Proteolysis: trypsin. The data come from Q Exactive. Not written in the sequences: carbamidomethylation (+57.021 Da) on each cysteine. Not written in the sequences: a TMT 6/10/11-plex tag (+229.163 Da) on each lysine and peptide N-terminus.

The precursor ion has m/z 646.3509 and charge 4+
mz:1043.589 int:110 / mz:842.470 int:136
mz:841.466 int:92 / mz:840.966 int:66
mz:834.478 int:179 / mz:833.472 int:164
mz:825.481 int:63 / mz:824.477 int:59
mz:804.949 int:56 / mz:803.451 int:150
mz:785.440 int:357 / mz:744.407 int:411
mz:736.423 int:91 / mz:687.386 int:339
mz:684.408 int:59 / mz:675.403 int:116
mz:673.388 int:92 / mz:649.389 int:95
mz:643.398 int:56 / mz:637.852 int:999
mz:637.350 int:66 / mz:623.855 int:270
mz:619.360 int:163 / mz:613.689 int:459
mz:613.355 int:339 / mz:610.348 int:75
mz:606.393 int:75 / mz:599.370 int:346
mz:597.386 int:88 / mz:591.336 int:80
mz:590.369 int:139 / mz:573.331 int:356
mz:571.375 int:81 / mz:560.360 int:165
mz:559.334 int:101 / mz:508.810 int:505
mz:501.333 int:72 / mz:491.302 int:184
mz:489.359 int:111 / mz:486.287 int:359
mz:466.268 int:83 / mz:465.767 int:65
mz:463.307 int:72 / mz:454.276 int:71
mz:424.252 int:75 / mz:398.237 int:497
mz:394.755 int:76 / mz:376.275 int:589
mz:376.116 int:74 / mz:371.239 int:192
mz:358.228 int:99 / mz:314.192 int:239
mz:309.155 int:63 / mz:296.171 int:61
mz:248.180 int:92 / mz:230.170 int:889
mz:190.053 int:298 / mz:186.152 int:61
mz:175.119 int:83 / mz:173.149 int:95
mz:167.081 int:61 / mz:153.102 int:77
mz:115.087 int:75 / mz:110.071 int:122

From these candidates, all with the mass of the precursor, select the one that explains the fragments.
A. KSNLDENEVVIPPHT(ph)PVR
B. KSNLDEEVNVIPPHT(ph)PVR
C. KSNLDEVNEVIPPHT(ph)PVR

Choice B, KSNLDEEVNVIPPHT(ph)PVR.

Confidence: almost certain
Peaks accounted for: y1 = 175.119, y3 = 371.239, b3 2+ = 394.755, b5 2+ = 508.810, b6 2+ = 573.331, b7 2+ = 637.852, b8 2+ = 687.386, b9 2+ = 744.407, y4-H3PO4 = 454.276, y5-H3PO4 = 591.336, y5-H3PO4 2+ = 296.171, y7-H3PO4 = 785.440, NVIP internal = 424.252, immonium H = 110.071, cleaved tag = 230.170